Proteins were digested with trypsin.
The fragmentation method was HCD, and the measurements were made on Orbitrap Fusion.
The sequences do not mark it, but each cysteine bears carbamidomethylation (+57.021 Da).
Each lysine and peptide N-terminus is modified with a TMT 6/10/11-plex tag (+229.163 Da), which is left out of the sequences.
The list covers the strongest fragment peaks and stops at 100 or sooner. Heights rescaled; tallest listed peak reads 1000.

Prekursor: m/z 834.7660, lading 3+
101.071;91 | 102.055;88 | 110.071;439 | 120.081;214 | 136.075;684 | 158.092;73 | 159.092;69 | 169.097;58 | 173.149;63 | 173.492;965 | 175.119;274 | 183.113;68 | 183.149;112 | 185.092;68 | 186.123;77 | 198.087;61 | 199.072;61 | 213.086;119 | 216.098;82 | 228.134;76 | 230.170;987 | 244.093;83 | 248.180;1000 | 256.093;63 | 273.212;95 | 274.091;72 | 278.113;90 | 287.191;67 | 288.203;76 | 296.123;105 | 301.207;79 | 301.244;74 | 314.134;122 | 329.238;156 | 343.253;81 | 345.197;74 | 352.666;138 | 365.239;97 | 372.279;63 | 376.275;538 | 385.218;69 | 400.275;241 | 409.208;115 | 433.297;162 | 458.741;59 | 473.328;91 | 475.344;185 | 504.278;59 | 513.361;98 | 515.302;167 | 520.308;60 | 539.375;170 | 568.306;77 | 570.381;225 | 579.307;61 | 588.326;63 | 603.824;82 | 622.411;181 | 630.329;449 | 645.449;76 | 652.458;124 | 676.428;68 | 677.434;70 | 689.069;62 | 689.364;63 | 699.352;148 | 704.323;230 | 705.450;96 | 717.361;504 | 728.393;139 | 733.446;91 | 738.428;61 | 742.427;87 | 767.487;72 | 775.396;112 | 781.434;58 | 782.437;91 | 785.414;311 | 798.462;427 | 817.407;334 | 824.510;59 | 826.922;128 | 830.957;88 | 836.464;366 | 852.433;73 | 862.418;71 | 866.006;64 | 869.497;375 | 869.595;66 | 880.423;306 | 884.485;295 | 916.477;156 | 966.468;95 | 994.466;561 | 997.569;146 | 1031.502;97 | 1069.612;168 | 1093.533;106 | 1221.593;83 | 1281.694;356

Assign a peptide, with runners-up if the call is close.
AVDDSYNVQPDTVAPIWNLR
Confidence: high, 99%
Not ruled out: none in contention

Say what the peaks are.
230.170 cleaved tag
136.075 immonium Y
994.466 b7
717.361 b5
630.329 b4
798.462 y6
869.497 y7
1281.694 y11
880.423 b6
175.119 y1
400.275 b2
1069.612 y9
515.302 b3
699.352 b5-H2O
314.134 internal-PDT
1093.533 b8
296.123 internal-PDT-H2O
273.212 a1
966.468 a7
101.071 immonium Q
1221.593 b9
301.207 b1
288.203 y2
158.092 y1-NH3
852.433 a6
862.418 b6-H2O
385.218 y3-NH3
159.092 immonium W
372.279 a2
689.364 a5
588.326 y4
781.434 y6-NH3

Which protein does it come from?
Sulfite oxidase, mitochondrial (SUOX, A0A8D1Z3D4), residues 510 to 529.

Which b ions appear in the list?
b1, b2, b3, b4, b5, b6, b7, b8 and b9.

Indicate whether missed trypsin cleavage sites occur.
The peptide contains none.

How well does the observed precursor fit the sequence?
m/z calculated: 834.7657. Resulting error: +0.3 ppm.